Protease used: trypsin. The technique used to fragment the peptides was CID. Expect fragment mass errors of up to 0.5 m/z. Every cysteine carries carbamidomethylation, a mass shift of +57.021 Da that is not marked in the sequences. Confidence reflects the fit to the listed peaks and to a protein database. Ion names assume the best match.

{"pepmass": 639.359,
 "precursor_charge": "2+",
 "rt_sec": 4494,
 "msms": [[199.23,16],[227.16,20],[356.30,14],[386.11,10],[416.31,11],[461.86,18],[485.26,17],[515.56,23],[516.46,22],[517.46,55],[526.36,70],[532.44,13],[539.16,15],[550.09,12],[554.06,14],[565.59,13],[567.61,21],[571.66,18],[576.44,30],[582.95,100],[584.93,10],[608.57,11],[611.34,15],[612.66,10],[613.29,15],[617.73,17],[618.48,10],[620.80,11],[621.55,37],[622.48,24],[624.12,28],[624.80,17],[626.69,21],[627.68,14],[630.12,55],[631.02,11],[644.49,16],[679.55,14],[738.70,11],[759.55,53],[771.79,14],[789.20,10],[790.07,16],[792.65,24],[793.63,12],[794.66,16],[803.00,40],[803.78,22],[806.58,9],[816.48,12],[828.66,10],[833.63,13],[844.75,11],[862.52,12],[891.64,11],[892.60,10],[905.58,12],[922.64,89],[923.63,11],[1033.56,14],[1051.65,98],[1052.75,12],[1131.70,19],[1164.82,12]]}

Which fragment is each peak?
416.31	y3 +LRK
515.56	y4 +V
644.49	y5 +E
759.55	y6 +D
922.64	y7 +Y
461.86	y7²⁺
1051.65	y8 +E
526.36	y8²⁺
1164.82	y9 +L
582.95	y9²⁺
227.16	b2 +IL
356.30	b3 +E
862.52	b7
1131.70	b9 +LR
905.58	y7-NH3
517.46	y8-H2O²⁺
199.23	a2
630.12	prec-H2O²⁺
923.63	y7 13C
1052.75	y8 13C

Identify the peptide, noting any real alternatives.
ILEYDEVLRK (confident, 99%)